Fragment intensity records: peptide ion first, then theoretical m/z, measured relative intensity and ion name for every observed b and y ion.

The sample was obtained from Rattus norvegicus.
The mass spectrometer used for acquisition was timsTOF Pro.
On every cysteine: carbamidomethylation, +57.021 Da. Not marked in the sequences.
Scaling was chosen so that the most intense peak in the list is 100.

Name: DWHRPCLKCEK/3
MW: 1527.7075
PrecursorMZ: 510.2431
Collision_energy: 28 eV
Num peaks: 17
276.155 54 y2+
302.114 36 b2+
426.682 40 b6++
436.186 27 y3+
439.172 46 b3+
467.728 31 y7++
545.778 42 y8++
564.281 31 y4+
595.274 40 b4+
614.308 100 y9++
677.365 25 y5+
691.808 59 b10++
692.326 15 b5+
707.348 47 y10++
837.396 31 y6+
934.448 5 y7+
1090.550 30 y8+

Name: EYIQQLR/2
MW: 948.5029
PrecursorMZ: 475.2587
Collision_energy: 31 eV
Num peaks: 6
288.203 43 y2+
293.113 68 b2+
416.262 40 y3+
544.320 100 y4+
657.404 76 y5+
820.468 27 y6+

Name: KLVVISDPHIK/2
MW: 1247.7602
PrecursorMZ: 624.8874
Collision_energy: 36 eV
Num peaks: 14
260.197 67 y2+
341.255 100 b3+
397.256 68 y3+
440.323 40 b4+
494.309 48 y4+
553.407 24 b5+
609.336 65 y5+
696.367 32 y6+
755.466 24 b7+
809.452 56 y7+
908.520 77 y8+
989.578 18 b9+
1007.588 24 y9+
1120.672 34 y10+

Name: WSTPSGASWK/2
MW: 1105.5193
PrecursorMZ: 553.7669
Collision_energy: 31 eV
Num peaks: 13
274.119 9 b2+
333.192 14 y2+
375.166 7 b3+
420.224 18 y3+
491.261 20 y4+
548.283 21 y5+
635.315 25 y6+
687.310 18 b7+
732.367 100 y7+
774.342 4 b8+
833.415 83 y8+
920.447 38 y9+
960.421 9 b9+

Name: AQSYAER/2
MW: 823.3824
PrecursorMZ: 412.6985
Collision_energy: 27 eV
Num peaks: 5
375.199 49 y3+
538.262 54 y4+
625.294 100 y5+
650.278 34 b6+
753.353 18 y6+